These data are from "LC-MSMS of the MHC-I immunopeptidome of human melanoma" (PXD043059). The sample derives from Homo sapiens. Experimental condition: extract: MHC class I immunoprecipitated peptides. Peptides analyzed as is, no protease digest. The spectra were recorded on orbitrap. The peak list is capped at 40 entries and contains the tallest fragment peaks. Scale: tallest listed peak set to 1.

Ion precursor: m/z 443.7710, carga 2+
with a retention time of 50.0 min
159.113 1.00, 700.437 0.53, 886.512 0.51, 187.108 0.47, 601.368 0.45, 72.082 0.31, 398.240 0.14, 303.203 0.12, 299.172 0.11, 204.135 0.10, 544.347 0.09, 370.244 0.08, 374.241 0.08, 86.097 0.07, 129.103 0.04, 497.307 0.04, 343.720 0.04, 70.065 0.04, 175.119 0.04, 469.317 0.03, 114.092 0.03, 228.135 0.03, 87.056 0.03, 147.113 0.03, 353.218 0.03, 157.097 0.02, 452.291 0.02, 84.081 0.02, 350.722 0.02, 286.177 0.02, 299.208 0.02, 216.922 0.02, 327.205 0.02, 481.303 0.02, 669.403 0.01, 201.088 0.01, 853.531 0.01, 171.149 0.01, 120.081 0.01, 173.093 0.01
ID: SVVGGLAVGK - confident, 99%
Modifications: none; Mass error: -1.0 ppm; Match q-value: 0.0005; Protein: H(+)/Cl(-) exchange transporter 7 (CLCN7, P51798); Position in protein: 237-246; Protein's organism: Homo sapiens; Observed mass: 885.527 Da; Order taken from the database: S1-V2, G5-L6
Annotation: 72.082 imm(V), 84.081 imm(K-NH3), 86.097 imm(L/I), 129.103 y1-H2O, 147.113 y1, 157.097 internal-VG, 159.113 a2, 187.108 b2, 204.135 y2, 228.135 internal-GGL, 286.177 b3, 299.172 internal-GGLA, 303.203 y3, 327.205 internal-VGGL, 350.722 y8++, 374.241 y4, 544.347 y6, 601.368 y7, 700.437 y8